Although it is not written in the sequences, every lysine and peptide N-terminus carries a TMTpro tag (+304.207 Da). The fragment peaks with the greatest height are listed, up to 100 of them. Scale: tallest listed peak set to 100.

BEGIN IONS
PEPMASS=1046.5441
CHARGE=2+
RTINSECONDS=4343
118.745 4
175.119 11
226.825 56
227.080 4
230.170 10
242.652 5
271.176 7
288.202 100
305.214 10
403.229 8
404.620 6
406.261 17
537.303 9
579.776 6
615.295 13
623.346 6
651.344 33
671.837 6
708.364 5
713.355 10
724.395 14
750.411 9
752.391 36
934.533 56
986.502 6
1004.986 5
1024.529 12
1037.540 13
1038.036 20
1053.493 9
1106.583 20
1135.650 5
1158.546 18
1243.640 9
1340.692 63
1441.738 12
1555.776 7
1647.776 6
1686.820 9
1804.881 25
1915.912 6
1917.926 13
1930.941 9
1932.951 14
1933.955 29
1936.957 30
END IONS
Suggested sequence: TMNTPHGDAITVFDLR (99%)
Formula: C85[13C]7H147N23[15N]2O28S
Theoretical neutral mass: 2091.0744 Da
Precursor mass error: -0.3 ppm
Intensity explained: 71%
Bonds covered: 12 of 15
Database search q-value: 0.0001
Neutral mass: 2091.074 Da
Ions assigned:
288.202  y2
1340.692  y12
934.533  y8
752.391  b4
651.344  b3
1804.881  b14
1038.036  p-NH3^2
1106.583  y10
1158.546  b8
406.261  b1
724.395  a4
615.295  b9^2
1037.540  p-H2O^2
1441.738  y13
175.119  y1
713.355  b11-H2O^2
305.214  cleaved tag
1243.640  y11
1686.820  y15
537.303  b2
750.411  y6
403.229  y3
271.176  y2-NH3
1555.776  y14
579.776  b8^2
671.837  b10^2
986.502  b6
623.346  a3

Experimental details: Enzyme used for proteolysis: trypsin. Run on Orbitrap Fusion Lumos.